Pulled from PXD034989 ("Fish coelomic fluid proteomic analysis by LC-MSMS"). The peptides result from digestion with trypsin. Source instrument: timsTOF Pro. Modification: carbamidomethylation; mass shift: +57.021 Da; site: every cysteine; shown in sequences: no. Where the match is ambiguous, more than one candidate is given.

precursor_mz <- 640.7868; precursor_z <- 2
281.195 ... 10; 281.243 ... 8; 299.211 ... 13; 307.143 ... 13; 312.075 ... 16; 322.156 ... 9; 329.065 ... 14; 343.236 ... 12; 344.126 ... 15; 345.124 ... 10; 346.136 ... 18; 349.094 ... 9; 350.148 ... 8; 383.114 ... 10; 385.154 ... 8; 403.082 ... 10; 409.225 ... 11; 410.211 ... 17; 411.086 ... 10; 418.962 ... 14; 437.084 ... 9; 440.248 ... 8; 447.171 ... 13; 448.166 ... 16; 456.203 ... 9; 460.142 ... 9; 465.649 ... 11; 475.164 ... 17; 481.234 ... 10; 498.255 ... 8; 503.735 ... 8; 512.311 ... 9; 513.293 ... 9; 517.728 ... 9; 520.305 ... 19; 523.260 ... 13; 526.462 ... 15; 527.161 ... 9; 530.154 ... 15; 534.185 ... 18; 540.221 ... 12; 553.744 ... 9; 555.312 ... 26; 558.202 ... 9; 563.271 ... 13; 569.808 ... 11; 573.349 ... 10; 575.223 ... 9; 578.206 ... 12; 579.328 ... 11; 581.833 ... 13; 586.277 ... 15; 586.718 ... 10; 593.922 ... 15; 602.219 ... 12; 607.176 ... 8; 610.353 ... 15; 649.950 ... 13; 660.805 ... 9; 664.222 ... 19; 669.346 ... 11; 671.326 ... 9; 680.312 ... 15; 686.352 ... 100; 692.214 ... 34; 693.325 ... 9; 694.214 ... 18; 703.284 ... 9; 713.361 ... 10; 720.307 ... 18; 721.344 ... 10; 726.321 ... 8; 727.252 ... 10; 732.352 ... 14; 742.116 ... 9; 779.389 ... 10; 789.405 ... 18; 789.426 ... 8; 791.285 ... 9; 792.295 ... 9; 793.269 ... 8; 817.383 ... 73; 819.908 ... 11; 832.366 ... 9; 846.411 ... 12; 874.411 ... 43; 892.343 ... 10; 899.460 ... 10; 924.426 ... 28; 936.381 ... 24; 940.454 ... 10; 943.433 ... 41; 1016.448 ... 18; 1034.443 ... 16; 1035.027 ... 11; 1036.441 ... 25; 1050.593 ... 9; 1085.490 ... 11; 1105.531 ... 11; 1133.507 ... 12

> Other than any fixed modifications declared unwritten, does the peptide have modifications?
Modifications to report: none.

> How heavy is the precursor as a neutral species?
Taking the proton mass 1.00728 off the m/z and then multiplying by 2 gives 1279.559 Da.

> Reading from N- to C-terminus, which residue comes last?
Glutamate (E).

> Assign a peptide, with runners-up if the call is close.
#1 KITPDMMGCVE 0.99

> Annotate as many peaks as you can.
343.24: b(3); 344.13: PDM internal; 448.17: MGCV internal; 475.16: PDMM internal; 517.73: b(9) 2+; 555.31: b(5); 686.35: b(6); 692.21: PDMMGC internal; 817.38: b(7); 874.41: b(8); 1016.45: b(9)-H2O; 1034.44: b(9); 1133.51: b(10)